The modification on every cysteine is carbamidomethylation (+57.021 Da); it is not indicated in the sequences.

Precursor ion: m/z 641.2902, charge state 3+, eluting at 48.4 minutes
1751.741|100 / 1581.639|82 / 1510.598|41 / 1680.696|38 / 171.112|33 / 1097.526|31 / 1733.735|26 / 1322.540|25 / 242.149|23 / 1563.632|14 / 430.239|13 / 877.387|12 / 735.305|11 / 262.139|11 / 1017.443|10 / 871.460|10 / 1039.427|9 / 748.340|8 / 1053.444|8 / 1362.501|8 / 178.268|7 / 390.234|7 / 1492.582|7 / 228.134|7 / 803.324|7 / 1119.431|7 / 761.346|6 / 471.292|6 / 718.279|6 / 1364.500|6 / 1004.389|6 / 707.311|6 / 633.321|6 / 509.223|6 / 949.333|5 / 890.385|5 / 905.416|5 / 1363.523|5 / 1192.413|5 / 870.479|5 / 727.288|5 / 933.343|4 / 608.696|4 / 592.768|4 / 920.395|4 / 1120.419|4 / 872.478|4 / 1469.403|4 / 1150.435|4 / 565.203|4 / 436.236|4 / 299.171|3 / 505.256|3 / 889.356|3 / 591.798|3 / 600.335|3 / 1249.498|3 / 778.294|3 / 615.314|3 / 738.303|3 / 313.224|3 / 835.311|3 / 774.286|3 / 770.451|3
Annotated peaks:
171.11	b2
228.13	int. VAG
242.15	b3
262.14	y2
299.17	int. AVAG
390.23	y3
505.26	y4
509.22	y9^2
615.31	y5-H2O
633.32	y5
718.28	y13-H2O^2
727.29	y13^2
748.34	y6
905.42	b10
920.40	y8
1017.44	y9
1150.44	y10-H2O
1322.54	y12
1492.58	y14-H2O
1510.60	y14
1563.63	y15-H2O
1581.64	y15
1680.70	y16
1733.74	y17-H2O
1751.74	y17
Proposed sequence: AVAVAGMGPEPGDDQDKDK plus a sodium ion in place of a proton (+21.982 Da), site not determined
Est. probability: 0.90
Lower-ranked matches: none in contention
Protein match: Cytosol aminopeptidase domain-containing protein (g.27273, A0A1B6GLC1) | Neutral mass: 1920.849 Da

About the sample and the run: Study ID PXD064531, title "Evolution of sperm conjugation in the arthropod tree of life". Sample details: organism: Cuerna striata; material: spermatostyles (pooled from several males); extract: SDS-PAGE gel slice, in-gel tryptic digest; fraction: gel slice 3. The peptides result from digestion with trypsin. Instrument: Orbitrap Fusion Lumos.